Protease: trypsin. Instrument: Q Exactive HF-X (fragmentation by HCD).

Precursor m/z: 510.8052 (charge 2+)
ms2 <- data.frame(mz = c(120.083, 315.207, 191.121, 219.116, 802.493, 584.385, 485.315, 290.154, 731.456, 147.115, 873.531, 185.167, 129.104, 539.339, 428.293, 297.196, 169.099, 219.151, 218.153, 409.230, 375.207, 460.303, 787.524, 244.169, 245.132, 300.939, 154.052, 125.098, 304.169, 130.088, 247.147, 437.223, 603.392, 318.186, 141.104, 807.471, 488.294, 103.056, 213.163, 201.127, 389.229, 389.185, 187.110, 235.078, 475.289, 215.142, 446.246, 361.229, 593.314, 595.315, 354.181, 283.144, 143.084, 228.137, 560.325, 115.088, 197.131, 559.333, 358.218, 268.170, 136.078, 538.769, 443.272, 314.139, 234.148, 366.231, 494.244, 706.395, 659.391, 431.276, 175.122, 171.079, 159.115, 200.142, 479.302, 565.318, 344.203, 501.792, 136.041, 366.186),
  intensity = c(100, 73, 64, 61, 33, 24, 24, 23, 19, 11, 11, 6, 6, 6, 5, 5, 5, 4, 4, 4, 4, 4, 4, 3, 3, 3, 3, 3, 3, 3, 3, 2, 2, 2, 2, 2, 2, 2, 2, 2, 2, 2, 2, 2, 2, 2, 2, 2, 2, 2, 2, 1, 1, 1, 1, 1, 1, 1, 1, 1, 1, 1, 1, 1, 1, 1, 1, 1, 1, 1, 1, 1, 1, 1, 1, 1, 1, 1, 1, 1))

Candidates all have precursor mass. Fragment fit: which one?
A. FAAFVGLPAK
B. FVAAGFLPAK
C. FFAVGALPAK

A, namely FAAFVGLPAK.

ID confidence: 99%
Ion assignments:
y1	147.12
y2	218.15
y3	315.21
y4	428.29
y5	485.32
y6	584.39
y7	731.46
y7 2+	366.23
y8	802.49
y9	873.53
b2	219.12
b3	290.15
b4	437.22
b6	593.31
b7	706.40
y1-H2O	129.10
y1-NH3	130.09
y2-H2O	200.14
y2-NH3	201.13
y3-H2O	297.20
a2	191.12
a4	409.23
a6	565.32
internal AA-CO	115.09
internal PA-CO	141.10
internal AA	143.08
internal PA	169.10
internal FV-CO	219.15
internal FV	247.15
internal GLP	268.17
internal FVG	304.17
internal AFV	318.19
internal AFVG	375.21
imm(F)	120.08